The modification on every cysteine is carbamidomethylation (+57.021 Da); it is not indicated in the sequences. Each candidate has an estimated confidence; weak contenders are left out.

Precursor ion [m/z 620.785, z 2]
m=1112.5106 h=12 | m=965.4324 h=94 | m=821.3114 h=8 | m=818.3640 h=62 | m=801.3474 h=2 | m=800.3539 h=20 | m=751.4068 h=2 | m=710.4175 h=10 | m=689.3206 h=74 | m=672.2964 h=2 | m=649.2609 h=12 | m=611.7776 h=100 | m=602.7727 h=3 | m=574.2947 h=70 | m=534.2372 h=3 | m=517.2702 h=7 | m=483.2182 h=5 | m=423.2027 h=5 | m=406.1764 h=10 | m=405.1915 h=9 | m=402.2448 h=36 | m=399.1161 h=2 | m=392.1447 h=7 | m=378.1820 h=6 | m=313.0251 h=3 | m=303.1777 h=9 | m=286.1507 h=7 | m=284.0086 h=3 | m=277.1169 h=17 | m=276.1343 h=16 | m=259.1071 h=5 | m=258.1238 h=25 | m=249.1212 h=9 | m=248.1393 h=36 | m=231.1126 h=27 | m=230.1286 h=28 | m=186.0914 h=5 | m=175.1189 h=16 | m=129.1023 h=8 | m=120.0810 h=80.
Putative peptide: QFFEDGDVQR
Confidence in the match: 0.99
Other possibilities: none found
Mods: none | Formula: C54H77N15O19 | Monoisotopic mass: 1239.5520 Da | Matched intensity: 88% | Cleavages seen: 9 of 9 | Protein match: Zinc finger protein 511 (ZNF511, Q8NB15) | Organism: Homo sapiens | Neutral mass: 1239.555 Da | Order not shown by the fragments: none
Fragment ions:
- imm. F, 120.08
- y1, 175.12
- a2, 248.14
- FE-CO internal, 249.12
- b2-H2O, 258.12
- b2-NH3, 259.11
- b2, 276.13
- FE internal, 277.12
- y2-NH3, 286.15
- y2, 303.18
- FED internal, 392.14
- y3, 402.24
- b3-H2O, 405.19
- b3-NH3, 406.18
- b3, 423.20
- y8++, 483.22
- y4, 517.27
- b4-H2O, 534.24
- y5, 574.29
- prec-H2O++, 611.78
- b5-H2O, 649.26
- y6-NH3, 672.30
- y6, 689.32
- y7-H2O, 800.35
- y7, 818.36
- b7-H2O, 821.31
- y8, 965.43
- y9, 1112.51

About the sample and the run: The sample analysed here came from Homo sapiens. Fragmentation: HCD.